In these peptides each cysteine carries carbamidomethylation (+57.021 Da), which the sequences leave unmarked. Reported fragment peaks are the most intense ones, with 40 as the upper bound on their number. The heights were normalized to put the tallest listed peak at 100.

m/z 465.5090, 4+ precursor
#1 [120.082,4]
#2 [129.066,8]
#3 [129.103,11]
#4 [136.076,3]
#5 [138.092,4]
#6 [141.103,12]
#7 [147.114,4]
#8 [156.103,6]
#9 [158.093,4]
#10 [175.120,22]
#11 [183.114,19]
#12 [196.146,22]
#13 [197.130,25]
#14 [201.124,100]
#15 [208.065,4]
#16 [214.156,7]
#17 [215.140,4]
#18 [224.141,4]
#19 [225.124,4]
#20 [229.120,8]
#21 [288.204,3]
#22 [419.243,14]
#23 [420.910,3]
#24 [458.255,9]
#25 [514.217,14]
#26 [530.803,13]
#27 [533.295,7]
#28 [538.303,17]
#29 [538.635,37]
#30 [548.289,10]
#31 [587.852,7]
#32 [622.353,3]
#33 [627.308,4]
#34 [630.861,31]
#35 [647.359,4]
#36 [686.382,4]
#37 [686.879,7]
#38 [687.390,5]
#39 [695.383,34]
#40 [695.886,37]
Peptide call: DLQIESLKREVEMLR (confidence 99%)
Modifications: none
Chemical formula: C79H139N23O26S
Theoretical neutral mass: 1857.9982 Da
Cleavages seen: 9 of 14
Observed mass: 1858.007 Da
Order not fixed by the main ion series: D1-L2, Q3-I4, S6-L7, K8-E10
Assignments: 175.12 y(1)+, 288.20 y(2)+, 419.24 y(3)+, 548.29 y(4)+, 647.36 y(5)+, 530.80 y(8)++, 630.86 y(10)++, 420.91 y(10)+++, 695.38 y(11)++, 229.12 b(2)+, 158.09 y(1)-NH3+, 622.35 y(10)-NH3++, 686.38 y(11)-H2O++, 201.12 a(2)+, 695.89 y(11)++ iso1

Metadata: Sample: Homo sapiens. Digestion was done with trypsin. The data were collected using HCD fragmentation.